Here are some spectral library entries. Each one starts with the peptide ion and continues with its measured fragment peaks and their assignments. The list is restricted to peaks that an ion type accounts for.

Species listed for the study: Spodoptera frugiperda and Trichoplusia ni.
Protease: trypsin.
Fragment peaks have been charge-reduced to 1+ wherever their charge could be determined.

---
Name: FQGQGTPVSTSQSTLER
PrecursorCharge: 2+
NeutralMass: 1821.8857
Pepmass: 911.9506
peak_mz: [120.081, 175.119, 186.088, 243.109, 259.108, 276.134, 304.161, 314.145, 333.156, 344.155, 605.325, 733.383, 820.415, 921.462, 1008.495, 1107.563, 1186.603, 1204.617, 1305.665, 1344.671, 1362.688, 1547.763]
rel: [34, 10, 8, 3, 8, 24, 4, 4, 7, 3, 5, 3, 8, 8, 30, 5, 8, 100, 6, 8, 22, 15]
assignment: ["imm. F", "y1", "internal QG", "internal GQG", "b2-NH3", "b2", "y2", "internal QGQ", "b3", "internal GQGT", "y5", "y6", "y7", "y8", "y9", "y10", "y11-H2O", "y11", "y12", "y13-H2O", "y13", "y15"]
Conf.: secure

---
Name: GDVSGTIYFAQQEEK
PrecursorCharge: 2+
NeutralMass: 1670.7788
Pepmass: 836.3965
peak_mz: [129.103, 130.087, 136.076, 147.113, 173.056, 187.108, 200.103, 228.098, 244.129, 246.109, 258.146, 272.125, 276.155, 283.145, 311.139, 341.147, 359.157, 387.189, 405.200, 499.216, 516.230, 533.258, 612.299, 644.291, 661.317, 732.353, 879.421, 1042.485, 1155.569, 1313.640]
rel: [15, 11, 12, 19, 13, 29, 12, 17, 11, 16, 15, 25, 23, 11, 18, 14, 14, 23, 12, 22, 34, 29, 12, 23, 22, 62, 65, 100, 24, 15]
assignment: ["y1-H2O", "y1-NH3", "imm. Y", "y1", "b2", "internal VS", "internal AQ", "internal SGT-H2O", "a3", "internal SGT", "y2-H2O", "b3", "y2", "internal YF-CO", "internal YF", "b4-H2O", "b4", "y3-H2O", "y3", "b6-H2O", "y4-NH3", "y4", "b7-H2O", "y5-NH3", "y5", "y6", "y7", "y8", "y9", "y11"]
Conf.: secure

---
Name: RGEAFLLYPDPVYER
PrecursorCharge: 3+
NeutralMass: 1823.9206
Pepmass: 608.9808
peak_mz: [120.081, 136.076, 159.077, 169.134, 175.119, 185.092, 187.071, 197.128, 213.087, 293.113, 360.191, 414.210, 450.195, 467.224, 533.284, 561.278, 566.294, 663.346, 674.362, 759.452, 778.373, 787.446, 875.425, 922.514, 950.509, 1038.489]
rel: [5, 69, 3, 5, 12, 9, 3, 4, 13, 2, 2, 2, 3, 5, 3, 15, 4, 100, 36, 30, 6, 41, 27, 17, 9, 5]
assignment: ["imm. F", "imm. Y", "internal GE-CO", "internal PV-CO", "y1", "internal PD-CO", "internal GE", "internal PV", "internal PD", "internal YE", "internal PVY", "b4", "y3-NH3", "y3", "a5", "b5", "y4", "y5", "b6", "a7", "y6", "b7", "y7", "a8", "b8", "y8"]
Conf.: secure

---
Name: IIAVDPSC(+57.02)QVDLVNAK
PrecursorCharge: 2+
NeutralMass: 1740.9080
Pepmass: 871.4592
peak_mz: [147.113, 199.180, 227.175, 286.140, 298.212, 332.193, 431.262, 473.182, 544.343, 572.251, 659.373, 687.275, 1230.614, 1345.639]
rel: [13, 99, 100, 16, 78, 25, 12, 16, 21, 11, 19, 21, 71, 15]
assignment: ["y1", "a2", "b2", "internal AVD", "b3", "y3", "y4", "internal PSC(+57.02)Q", "y5", "internal PSC(+57.02)QV", "y6", "internal PSC(+57.02)QVD", "y11", "y12"]
Conf.: secure

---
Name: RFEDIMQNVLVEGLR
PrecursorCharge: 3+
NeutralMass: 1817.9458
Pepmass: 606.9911
peak_mz: [120.081, 175.119, 345.226, 474.269, 548.247, 573.338, 661.331, 686.419, 792.369, 920.433, 1034.474]
rel: [87, 54, 39, 26, 68, 57, 90, 100, 46, 31, 43]
assignment: ["imm. F", "y1", "y3", "y4", "b4", "y5", "b5", "y6", "b6", "b7", "b8"]
Conf.: secure

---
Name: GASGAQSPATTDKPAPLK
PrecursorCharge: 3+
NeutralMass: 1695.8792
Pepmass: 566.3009
peak_mz: [129.066, 129.102, 130.086, 141.102, 145.061, 147.113, 157.097, 169.097, 185.092, 198.087, 200.103, 216.098, 255.109, 257.124, 344.157, 357.249, 525.340, 653.435, 869.517, 970.558, 1138.646, 1225.679, 1336.713]
rel: [55, 100, 46, 17, 36, 66, 12, 22, 16, 35, 17, 43, 14, 13, 14, 36, 31, 21, 17, 29, 80, 34, 17]
assignment: ["b2", "y1-H2O", "y1-NH3", "internal PA-CO", "internal SG", "y1", "internal SP-CO", "internal PA", "internal SP", "b3-H2O", "internal AQ", "b3", "b4-H2O", "internal GAQ", "b5", "y3", "y5", "y6", "y8", "y9", "y11", "y12", "y13-NH3"]
Conf.: secure